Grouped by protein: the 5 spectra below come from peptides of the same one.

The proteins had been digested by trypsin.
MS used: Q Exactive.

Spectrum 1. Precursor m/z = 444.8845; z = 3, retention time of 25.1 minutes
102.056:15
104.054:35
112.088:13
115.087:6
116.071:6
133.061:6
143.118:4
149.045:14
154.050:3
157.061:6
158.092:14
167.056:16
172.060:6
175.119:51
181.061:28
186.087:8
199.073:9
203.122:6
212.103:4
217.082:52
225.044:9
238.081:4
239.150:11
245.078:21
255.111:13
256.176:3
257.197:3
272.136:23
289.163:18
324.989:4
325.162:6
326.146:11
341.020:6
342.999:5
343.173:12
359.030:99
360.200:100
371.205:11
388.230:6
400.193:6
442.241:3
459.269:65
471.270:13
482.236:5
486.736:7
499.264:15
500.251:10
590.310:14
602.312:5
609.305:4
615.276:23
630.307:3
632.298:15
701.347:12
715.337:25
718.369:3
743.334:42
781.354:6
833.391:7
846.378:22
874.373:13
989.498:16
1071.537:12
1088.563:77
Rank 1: DEVRDQMVANR (near certain)
Peak identities:
ion	m/z
imm. E	102.056
imm. M	104.054
imm. R-NH3	112.088
y1-NH3	158.092
y1	175.119
int AN	186.087
a2	217.082
b2	245.078
int VR	256.176
y2-NH3	272.136
y2	289.163
y3-NH3	343.173
y3	360.200
int VRD	371.205
int RDQ	400.193
y4-NH3	442.241
y4	459.269
b4-H2O	482.236
y8-NH3 2+	486.736
int VRDQ	499.264
b4	500.251
y5	590.310
y10 2+	609.305
b5	615.276
y6-NH3	701.347
a6	715.337
y6	718.369
b6	743.334
y7	833.391
a7	846.378
b7	874.373
y8	989.498
y9-NH3	1071.537
y9	1088.563

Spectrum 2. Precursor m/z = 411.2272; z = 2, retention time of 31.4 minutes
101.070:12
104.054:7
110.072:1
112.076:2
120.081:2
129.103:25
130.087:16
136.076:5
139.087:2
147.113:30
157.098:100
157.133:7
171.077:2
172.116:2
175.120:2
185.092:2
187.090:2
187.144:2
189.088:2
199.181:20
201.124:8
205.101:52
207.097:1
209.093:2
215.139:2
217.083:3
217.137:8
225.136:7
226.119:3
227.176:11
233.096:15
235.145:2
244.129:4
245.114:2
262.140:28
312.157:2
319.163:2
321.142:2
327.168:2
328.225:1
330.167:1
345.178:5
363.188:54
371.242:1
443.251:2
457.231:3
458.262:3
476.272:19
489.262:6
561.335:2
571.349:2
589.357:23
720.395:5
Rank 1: TMLITDK (near certain)
Peak identities:
ion	m/z
imm. M	104.054
y1-H2O	129.103
y1-NH3	130.087
y1	147.113
int IT-CO	187.144
int TD-CO	189.088
int LI-CO	199.181
a2	205.101
int IT	215.139
int TD	217.083
int LI	227.176
b2	233.096
y2-H2O	244.129
y2-NH3	245.114
y2	262.140
int ITD-H2O	312.157
int LIT	328.225
int ITD	330.167
y3-H2O	345.178
y3	363.188
int LITD	443.251
y4-H2O	458.262
y4	476.272
y5-H2O	571.349
y5	589.357
y6	720.395

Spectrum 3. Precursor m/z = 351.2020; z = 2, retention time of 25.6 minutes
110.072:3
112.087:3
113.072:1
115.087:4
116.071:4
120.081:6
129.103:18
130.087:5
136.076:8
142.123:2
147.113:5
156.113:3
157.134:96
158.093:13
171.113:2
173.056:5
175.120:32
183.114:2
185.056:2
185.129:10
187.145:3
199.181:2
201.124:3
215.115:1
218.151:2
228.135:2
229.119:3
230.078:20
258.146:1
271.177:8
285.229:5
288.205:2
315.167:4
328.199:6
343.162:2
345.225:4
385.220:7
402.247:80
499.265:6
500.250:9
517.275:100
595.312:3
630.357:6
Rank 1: ALDGGLR (near certain)
Peak identities:
ion	m/z
imm. R-NH3	112.087
a2	157.134
y1-NH3	158.093
int GL	171.113
int DG	173.056
y1	175.120
b2	185.129
int LD-CO	201.124
int GGL	228.135
int LD	229.119
int DGG	230.078
y2-NH3	271.177
y2	288.205
y3-NH3	328.199
int LDGG	343.162
y3	345.225
y4-NH3	385.220
y4	402.247
y5-H2O	499.265
y5-NH3	500.250
y5	517.275
y6	630.357

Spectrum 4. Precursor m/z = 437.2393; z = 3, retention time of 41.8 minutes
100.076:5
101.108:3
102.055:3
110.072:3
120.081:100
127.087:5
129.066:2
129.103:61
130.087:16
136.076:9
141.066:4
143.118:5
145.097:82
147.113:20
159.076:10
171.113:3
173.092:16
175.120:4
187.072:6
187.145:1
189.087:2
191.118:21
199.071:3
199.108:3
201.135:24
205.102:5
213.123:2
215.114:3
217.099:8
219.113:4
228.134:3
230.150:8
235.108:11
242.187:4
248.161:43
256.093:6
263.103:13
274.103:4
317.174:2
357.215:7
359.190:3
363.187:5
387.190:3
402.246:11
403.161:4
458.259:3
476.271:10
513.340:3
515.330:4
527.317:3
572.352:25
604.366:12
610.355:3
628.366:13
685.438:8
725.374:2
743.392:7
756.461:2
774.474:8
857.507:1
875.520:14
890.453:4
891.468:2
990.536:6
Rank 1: TAFDTGIKLDTK (near certain)
Peak identities:
ion	m/z
imm. K	101.108
imm. F	120.081
y1-H2O	129.103
y1-NH3	130.087
int TG-H2O	141.066
int GI-CO	143.118
a2	145.097
y1	147.113
int TG	159.076
int GI	171.113
b2	173.092
int AF-CO	191.118
int AF	219.113
y2-H2O	230.150
int FD-CO	235.108
int IK	242.187
y2	248.161
int DTG-H2O	256.093
int FD	263.103
int DTG	274.103
int KLD	357.215
y3	363.187
int DTGI	387.190
y4-H2O	458.259
y4	476.271
y5	604.366
y7-H2O	756.461
y7	774.474
y8-H2O	857.507
y8	875.520
Further peaks fit a co-eluting peptide: GEIGLGIGR, 2+, precursor 436.25. Ions: y1 175.120, b2 187.072, y4 402.246, y5 515.330, y6 572.352, y7 685.438

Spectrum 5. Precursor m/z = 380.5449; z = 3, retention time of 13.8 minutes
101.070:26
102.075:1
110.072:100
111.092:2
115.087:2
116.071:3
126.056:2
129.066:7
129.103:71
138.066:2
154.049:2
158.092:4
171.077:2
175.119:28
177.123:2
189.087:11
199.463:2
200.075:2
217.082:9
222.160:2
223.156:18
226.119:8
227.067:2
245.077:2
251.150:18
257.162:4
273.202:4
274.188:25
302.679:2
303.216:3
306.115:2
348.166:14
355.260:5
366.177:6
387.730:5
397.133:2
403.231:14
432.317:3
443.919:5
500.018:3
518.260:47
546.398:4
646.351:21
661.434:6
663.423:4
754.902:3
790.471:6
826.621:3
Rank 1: HLDKKDEVR (near certain)
Peak identities:
ion	m/z
imm. H	110.072
y1-NH3	158.092
y1	175.119
int DE-CO	217.082
a2	223.156
int DE-H2O	227.067
int DE	245.077
b2	251.150
y2-NH3	257.162
y2	274.188
b5-H2O 2+	302.679
b3-H2O	348.166
b3	366.177
y6 2+	387.730
y3	403.231
y4	518.260
y5	646.351

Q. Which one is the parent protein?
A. Uncharacterized protein (FUT82_09835, A0A0B7GVI6, Treponema phagedenis).

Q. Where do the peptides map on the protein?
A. ALDGGLR (18-24), HLDKKDEVR (85-93), DEVRDQMVANR (90-100), TAFDTGIKLDTK (209-220), TMLITDK (221-227).

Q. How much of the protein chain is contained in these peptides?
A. Sequence coverage is 19% (42 of 227 residues).